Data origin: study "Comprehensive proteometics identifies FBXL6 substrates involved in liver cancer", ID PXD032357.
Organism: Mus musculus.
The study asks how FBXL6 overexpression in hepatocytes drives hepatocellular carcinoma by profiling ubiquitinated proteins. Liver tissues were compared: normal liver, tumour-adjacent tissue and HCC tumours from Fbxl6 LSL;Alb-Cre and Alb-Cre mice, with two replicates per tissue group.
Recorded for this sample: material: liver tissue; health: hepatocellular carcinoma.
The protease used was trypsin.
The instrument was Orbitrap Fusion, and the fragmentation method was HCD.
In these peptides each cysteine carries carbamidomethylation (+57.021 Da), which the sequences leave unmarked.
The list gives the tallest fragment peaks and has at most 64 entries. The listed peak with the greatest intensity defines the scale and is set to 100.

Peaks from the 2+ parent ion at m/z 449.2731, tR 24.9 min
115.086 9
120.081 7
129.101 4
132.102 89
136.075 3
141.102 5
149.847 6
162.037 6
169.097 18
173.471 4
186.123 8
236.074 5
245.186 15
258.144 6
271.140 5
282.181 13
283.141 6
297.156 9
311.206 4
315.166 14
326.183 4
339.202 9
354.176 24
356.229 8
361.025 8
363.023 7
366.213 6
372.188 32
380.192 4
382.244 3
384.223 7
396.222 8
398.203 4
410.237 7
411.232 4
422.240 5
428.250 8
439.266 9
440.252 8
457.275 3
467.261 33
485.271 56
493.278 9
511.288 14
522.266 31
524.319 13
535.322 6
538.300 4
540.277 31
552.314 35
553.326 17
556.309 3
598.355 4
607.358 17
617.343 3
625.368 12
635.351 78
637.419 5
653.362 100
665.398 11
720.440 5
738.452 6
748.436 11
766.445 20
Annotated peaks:
132.102,y1+ +L
245.186,y2+ +I
372.188,b2+ +EK(gg)
485.271,b3+ +I
653.362,b5+ +PA
766.445,b6+ +I
354.176,b2-H2O+
467.261,b3-H2O+
635.351,b5-H2O+
748.436,b6-H2O+
457.275,a3+
625.368,a5+
738.452,a6+
141.102,internal PA-CO
169.097,internal PA
282.181,internal IPA
356.229,internal K(gg)I
524.319,internal K(gg)IPA
Proposed sequence: EK(gg)IPAIL 95%
Modifications: a diglycine remnant of ubiquitin on K2 | Monoisotopic mass: 896.5331 Da | Matched intensity: 58% | Bond coverage: 4 of 6 | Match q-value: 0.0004 | Source protein: Transmembrane protein 176B (Tmem176b, Q9R1Q6) | Protein positions: 257-263 | Organism: Mus musculus